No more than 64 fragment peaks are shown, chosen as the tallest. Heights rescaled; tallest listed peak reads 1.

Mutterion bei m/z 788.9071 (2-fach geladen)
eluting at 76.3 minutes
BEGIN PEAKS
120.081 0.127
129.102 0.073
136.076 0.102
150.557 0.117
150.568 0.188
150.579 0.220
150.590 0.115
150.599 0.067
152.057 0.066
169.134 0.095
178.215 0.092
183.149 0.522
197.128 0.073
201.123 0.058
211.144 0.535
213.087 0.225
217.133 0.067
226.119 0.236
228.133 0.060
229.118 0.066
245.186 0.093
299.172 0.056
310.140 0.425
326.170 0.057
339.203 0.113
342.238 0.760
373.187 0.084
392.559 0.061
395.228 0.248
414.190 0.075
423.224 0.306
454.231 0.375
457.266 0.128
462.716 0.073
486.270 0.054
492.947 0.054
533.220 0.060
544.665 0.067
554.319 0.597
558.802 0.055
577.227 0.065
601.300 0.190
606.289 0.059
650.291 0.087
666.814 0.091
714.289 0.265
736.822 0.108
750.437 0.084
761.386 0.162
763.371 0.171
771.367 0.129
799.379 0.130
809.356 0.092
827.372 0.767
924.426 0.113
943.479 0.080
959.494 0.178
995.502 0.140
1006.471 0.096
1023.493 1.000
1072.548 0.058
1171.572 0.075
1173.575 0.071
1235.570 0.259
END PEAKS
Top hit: IHSDM(ox)NLPVPDPIL
Reliability: very strong
Cleavages seen: 7 of 13; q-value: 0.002; Organism: Homo sapiens; Precursor neutral mass: 1575.800 Da
Matched peaks: 245.186 is y(2), 342.238 is y(3), 457.266 is y(4), 554.319 is y(5), 750.437 is y(7), 714.289 is b(6), 827.372 is b(7), 414.190 is b(7)²⁺, 924.426 is b(8), 462.716 is b(8)²⁺, 1023.493 is b(9), 1235.570 is b(11), 666.814 is b(12)²⁺, 650.291 is b(6)-CH4SO, 763.371 is b(7)-CH4SO, 809.356 is b(7)-H2O, 959.494 is b(9)-CH4SO, 1006.471 is b(9)-NH3, 1171.572 is b(11)-CH4SO, 799.379 is a(7), 995.502 is a(9), 310.140 is PDP internal, 326.170 is DPI internal, 423.224 is PDPI internal

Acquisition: The sample originates from Homo sapiens. Experimental condition: extract: HLA-I bound peptides (immunoprecipitation). Was there a digestion step? No, the peptides were measured without protease treatment. The fragmentation method was HCD, and the measurements were made on Orbitrap Fusion Lumos.